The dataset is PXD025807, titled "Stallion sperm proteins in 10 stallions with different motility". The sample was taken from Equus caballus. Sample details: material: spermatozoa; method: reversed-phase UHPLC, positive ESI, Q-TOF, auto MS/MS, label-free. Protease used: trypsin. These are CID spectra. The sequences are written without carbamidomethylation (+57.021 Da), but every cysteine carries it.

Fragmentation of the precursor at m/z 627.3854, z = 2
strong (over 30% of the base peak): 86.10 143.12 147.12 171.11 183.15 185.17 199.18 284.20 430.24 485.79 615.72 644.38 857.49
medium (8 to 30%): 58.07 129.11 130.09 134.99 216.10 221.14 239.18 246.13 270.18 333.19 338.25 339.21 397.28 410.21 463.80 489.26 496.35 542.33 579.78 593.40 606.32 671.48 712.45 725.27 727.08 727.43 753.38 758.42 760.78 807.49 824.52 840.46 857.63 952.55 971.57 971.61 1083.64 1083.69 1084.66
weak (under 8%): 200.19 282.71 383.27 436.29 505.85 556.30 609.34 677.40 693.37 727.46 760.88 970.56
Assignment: GLLIVNTLPWK (prob. 99%)
PTMs: none; Intensity explained: 53%; Backbone bonds with an ion: 7 of 10; From protein: alpha-mannosidase (MAN2C1, F6YTG8); Taxon: Equus caballus
Fragment matches: 430.24 [y3] | 857.49 [y7] | 284.20 [b3] | 171.11 [b2] | 86.10 [L/I immonium] | 644.38 [y5] | 143.12 [a2] | 485.79 [y8^2+] | 758.42 [y6] | 952.55 [y8-H2O] | 130.09 [y1-NH3] | 333.19 [y2] | 397.28 [b4] | 807.49 [b8-NH3] | 542.33 [y9^2+] | 216.10 [int NT] | 1084.66 [y9 isotope] | 824.52 [b8] | 496.35 [b5] | 840.46 [y7-NH3] | 1083.64 [y9] | 970.56 [y8]